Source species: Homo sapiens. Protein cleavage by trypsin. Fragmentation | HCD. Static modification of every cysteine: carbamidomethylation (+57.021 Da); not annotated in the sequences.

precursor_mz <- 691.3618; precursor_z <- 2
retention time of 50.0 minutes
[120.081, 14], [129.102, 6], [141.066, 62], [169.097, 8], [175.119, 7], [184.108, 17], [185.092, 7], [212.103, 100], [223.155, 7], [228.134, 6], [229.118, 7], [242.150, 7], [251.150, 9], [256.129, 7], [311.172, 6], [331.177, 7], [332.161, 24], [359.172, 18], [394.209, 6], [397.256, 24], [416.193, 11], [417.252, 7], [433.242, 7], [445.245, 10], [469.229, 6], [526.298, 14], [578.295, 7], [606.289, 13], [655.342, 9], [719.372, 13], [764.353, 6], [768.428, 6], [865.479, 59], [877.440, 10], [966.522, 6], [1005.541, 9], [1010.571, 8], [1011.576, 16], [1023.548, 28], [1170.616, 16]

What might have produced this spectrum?
(carb)-PAFGTPLEEHLK, probability 99%

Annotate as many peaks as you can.
immonium F	120.081
y1-H2O	129.102
b1	141.066
a2	184.108
b2	212.103
int(HL-CO)	223.155
int(HL)	251.150
int(GTP)	256.129
a3	331.177
b3	359.172
y3	397.256
b4	416.193
y7 2+	433.242
int(PLEE)	469.229
y4	526.298
int(PLEEH)	606.289
y5	655.342
int(PLEEHL)	719.372
y6	768.428
y7	865.479
y8	966.522
y9-H2O	1005.541
y9	1023.548
y10	1170.616